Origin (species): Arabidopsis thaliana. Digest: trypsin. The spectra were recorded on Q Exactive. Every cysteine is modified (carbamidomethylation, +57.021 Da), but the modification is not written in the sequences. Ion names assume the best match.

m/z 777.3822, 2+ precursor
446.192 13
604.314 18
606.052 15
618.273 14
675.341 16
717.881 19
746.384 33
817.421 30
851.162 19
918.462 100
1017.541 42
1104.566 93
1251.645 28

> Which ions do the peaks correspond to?
- 604.314: y6
- 675.341: y7
- 746.384: y8
- 817.421: y9
- 918.462: y10
- 1017.541: y11
- 1104.566: y12
- 1251.645: y13

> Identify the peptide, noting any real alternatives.
TSNFSVTAAATDVGGR
Confidence in the match: confident
Lower-ranked matches: nothing close

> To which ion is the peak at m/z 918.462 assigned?
The ion observed at m/z 918.462 is y10. It represents the last 10 residues (TAAATDVGGR), charge 1+.

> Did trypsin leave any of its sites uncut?
None.